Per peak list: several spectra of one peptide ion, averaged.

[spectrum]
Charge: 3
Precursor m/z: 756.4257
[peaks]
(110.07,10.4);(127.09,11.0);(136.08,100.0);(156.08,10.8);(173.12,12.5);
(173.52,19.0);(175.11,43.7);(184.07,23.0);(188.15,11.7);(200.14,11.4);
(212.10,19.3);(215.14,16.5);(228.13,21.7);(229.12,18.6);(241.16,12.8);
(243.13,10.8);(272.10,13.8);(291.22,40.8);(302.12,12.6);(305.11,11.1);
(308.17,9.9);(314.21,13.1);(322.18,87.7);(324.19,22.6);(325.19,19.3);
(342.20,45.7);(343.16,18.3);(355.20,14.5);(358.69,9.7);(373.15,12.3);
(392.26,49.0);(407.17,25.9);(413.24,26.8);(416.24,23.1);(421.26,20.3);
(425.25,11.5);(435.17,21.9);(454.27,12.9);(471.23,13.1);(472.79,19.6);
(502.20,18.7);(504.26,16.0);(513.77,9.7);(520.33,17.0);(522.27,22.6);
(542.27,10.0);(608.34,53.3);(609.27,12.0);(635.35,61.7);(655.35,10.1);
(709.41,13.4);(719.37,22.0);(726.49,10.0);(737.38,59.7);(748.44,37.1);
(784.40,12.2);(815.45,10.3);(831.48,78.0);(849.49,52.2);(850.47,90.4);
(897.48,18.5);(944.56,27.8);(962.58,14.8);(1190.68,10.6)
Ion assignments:
- y1 +K(+144.10), 291.22
- y2 +T, 392.26
- y4 +SE, 608.34
- y5 +E, 737.38
- y6 +I, 850.47
- b1 +(+144.10)-Y, 308.17
- b2 +I, 421.26
- b3 +V, 520.33
- b4 +D, 635.35
- b5 +L, 748.44
- b6 +T, 849.49
- b7 +L, 962.58
- b9 +LD, 1190.68
- y5-H2O, 719.37
- b6-H2O, 831.48
- b7-H2O, 944.56
- NI-CO internal, 200.14
- LT internal, 215.14
- NI internal, 228.13
- DL internal, 229.12
- IE internal, 243.13
- LLD internal, 342.20
- LDN internal, 343.16
- immonium Y, 136.08
Putative peptide: (+144.10)-YIVDLTLLDNIIESETK(+144.10) [99%]
Molecular formula: C97[13C]6H171N21[15N]2O33
Calculated mass: 2266.2552 Da
Share of listed intensity explained: 56%
Bond coverage: 13 of 16
Order taken from the database: L8-D9, N10-I11, S14-E15

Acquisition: Organism(s): Plasmodium falciparum. Fragmentation was done with HCD.